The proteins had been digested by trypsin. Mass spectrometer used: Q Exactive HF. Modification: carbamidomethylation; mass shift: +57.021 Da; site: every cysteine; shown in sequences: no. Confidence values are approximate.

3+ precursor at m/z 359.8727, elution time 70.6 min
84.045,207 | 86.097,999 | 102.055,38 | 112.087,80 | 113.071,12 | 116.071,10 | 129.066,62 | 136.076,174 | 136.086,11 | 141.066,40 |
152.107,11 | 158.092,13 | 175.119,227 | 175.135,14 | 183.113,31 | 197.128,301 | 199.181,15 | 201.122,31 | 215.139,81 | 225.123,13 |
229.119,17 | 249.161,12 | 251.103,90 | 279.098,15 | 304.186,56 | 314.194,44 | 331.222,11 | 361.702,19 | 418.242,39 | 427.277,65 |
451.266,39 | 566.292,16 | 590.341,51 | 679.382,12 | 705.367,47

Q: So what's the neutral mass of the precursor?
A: 1076.596 Da, i.e. (m/z − 1.00728) × 3.

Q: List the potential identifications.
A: ELLDYLRR
Est. probability: 99%

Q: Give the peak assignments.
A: {"y1": 175.119, "y2": 331.222, "y4++": 304.186, "y5++": 361.702, "y6++": 418.242, "y1-NH3": 158.092, "y2-NH3": 314.194, "y3-NH3": 427.277, "y4-NH3": 590.341, "y5-NH3": 705.367, "b2-H2O": 225.123, "a1": 102.055, "a2": 215.139, "int LD-CO": 201.122, "int LD": 229.119, "int DY-CO": 251.103, "int DY": 279.098, "imm E-H2O": 84.045, "imm L/I": 86.097, "imm R-NH3": 112.087, "imm Y": 136.076}

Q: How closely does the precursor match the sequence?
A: The calculated value is m/z 359.8732, and the resulting error is -1.5 ppm.